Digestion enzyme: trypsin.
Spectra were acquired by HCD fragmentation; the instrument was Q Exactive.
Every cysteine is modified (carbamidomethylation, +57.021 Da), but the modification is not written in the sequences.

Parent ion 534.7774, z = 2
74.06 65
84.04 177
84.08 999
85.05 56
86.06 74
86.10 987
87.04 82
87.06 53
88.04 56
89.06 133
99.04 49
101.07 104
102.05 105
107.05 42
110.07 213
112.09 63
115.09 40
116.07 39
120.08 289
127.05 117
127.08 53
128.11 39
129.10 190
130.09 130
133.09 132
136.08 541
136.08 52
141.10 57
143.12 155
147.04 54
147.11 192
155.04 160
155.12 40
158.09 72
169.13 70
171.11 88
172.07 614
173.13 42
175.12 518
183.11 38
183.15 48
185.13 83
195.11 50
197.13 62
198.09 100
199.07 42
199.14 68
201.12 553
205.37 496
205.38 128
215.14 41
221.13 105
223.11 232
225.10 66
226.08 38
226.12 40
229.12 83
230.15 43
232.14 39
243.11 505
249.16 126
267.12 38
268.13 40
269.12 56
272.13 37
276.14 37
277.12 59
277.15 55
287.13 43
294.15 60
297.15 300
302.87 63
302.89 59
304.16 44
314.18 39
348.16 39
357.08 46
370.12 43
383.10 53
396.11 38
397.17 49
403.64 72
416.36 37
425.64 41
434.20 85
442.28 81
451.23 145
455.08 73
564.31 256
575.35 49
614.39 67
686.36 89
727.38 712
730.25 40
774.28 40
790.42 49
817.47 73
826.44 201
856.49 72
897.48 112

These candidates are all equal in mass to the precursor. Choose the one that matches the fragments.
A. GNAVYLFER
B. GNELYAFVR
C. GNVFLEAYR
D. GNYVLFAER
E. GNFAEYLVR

GNAVYLFER, choice A. Matches (b and y ions) = 9 for A, 3 for B, 3 for C, 5 for D and 3 for E.

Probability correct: 0.99
Identified fragments: 86.10 = Imm-L/I | 727.38 = y5 | 172.07 = b2 | 136.08 = Imm-Y | 175.12 = y1 | 243.11 = b3 | 120.08 = Imm-F | 564.31 = y4 | 826.44 = y6 | 84.04 = Imm-E-18 | 155.04 = b2-17 | 143.12 = int(AV-28) | 451.23 = y3 | 249.16 = int(YL-28) | 897.48 = y7 | 102.05 = Imm-E | 171.11 = int(AV) | 434.20 = y3-17 | 158.09 = y1-17 | 225.10 = b3-18 | 112.09 = Imm-R-17 | 277.12 = int(FE) | 277.15 = int(YL) | 87.06 = Imm-N | 304.16 = y2 | 287.13 = y2-17 | 226.08 = b3-17